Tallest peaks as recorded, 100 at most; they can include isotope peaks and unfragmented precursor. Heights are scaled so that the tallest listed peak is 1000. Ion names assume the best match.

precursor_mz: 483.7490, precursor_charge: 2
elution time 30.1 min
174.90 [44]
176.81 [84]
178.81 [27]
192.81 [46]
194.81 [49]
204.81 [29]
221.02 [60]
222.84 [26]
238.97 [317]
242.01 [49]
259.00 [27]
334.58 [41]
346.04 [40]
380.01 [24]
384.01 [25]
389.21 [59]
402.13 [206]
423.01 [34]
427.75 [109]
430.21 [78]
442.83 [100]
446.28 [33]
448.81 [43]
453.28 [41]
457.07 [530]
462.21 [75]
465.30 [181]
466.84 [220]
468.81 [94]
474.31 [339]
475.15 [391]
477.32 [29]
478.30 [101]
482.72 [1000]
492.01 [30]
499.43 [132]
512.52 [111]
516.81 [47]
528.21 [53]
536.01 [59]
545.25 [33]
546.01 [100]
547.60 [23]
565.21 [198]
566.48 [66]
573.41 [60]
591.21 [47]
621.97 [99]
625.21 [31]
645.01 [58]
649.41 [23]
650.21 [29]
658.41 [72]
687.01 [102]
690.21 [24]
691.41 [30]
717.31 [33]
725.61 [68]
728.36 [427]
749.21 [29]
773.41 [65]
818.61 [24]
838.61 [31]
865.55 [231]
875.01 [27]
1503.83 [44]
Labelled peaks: 174.90 = y1 +R, 565.21 = y5, 728.36 = y6 +Y, 865.55 = y7 +H, 238.97 = b2 +TH, 221.02 = b2-H2O, 384.01 = b3-H2O, 402.13 = b3 or y4, 475.15 = precursor-H2O²⁺
Possible identities:
#1 THYYGGIR, probability 99%
Modifications: none | Elemental formula: C44H63N13O12 | Error: +11.9 ppm | Explained intensity: 27% | Bonds covered: 4 of 7 | Protein: M18 family aminopeptidase (dnm_052650, A0A975BQI3) | Protein positions: 135-142 | Organism: Desulfonema magnum | Measured neutral mass: 965.483 Da | Order taken from the database: Y4-I7

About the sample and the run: The sample was prepared from Desulfonema magnum str. Montpellier. Protein cleavage by trypsin. The instrument used was Bruker Daltonics amaZon series. MS2 resolution: low (0.5 m/z tolerance).